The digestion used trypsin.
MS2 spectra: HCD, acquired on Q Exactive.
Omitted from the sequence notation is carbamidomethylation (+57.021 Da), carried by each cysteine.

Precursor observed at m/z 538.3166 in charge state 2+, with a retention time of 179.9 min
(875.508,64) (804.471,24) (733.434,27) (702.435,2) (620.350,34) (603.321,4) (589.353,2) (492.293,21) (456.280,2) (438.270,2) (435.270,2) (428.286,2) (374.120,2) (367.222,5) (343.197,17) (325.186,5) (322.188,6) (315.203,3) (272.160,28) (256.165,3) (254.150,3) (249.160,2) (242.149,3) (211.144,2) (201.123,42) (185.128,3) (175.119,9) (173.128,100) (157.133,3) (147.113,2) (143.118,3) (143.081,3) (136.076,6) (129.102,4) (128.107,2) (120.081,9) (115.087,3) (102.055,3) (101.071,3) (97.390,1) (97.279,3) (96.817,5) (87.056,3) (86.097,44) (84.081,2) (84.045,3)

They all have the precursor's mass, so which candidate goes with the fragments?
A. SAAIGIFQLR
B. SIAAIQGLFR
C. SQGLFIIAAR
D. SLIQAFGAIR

Answer B: SIAAIQGLFR.

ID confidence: confident
Fragment ions: {"84.045": "Imm-Q-NH3", "86.097": "Imm-L/I", "101.071": "Imm-Q", "115.087": "internal-AA-CO", "120.081": "Imm-F", "143.081": "internal-AA", "157.133": "internal-IA-CO", "173.128": "a2", "175.119": "y1", "185.128": "internal-IA", "201.123": "b2", "242.149": "internal-IQ", "254.150": "b3-H2O", "256.165": "internal-IAA", "272.160": "b3", "315.203": "a4", "322.188": "y2", "325.186": "b4-H2O", "343.197": "b4", "367.222": "y6 2+", "428.286": "a5", "435.270": "y3", "438.270": "b5-H2O", "456.280": "b5", "492.293": "y4", "603.321": "y5-NH3", "620.350": "y5", "733.434": "y6", "804.471": "y7", "875.508": "y8"}